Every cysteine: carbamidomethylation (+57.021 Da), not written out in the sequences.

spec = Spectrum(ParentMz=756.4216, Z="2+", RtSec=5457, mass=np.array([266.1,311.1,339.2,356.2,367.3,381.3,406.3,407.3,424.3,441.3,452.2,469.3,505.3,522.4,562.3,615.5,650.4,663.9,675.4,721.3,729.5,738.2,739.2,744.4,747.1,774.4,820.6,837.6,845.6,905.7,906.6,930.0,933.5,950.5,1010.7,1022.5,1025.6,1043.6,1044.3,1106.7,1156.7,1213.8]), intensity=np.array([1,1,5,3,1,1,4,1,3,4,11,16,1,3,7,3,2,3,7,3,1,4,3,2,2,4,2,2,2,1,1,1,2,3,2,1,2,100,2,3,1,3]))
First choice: ANIGIPTAVIGVCAR
Confidence in the match: near certain
Also possible: -
Modified residues: only the fixed ones | Chemical formula: C65H114N20O19S | Cleavages seen: 8 of 14 | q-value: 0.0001 | Observed mass: 1510.829 Da | Stretches of unproven order: A1-N2, P6-A8, G11-V12, C13-R15
Interpreted peaks:
- b4-NH3, 339.2
- b4, 356.2
- y3, 406.3
- y3+i, 407.3
- a5, 441.3
- b5-NH3, 452.2
- b5, 469.3
- y10^2, 522.4
- y5, 562.3
- b7-NH3, 650.4
- y13^2, 663.9
- y6, 675.4
- y7, 774.4
- b9, 837.6
- b10-NH3, 933.5
- b10, 950.5
- y10-H2O, 1025.6
- y10, 1043.6
- b12, 1106.7
- y12, 1213.8

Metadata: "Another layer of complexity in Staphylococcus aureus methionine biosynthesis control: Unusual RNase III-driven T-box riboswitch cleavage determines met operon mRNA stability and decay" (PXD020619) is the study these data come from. This one is from Staphylococcus aureus subsp. aureus str. Newman. The protease used was trypsin. Fragmentation was done with CID. Fragments were measured at unit resolution, so match them within 0.5 m/z.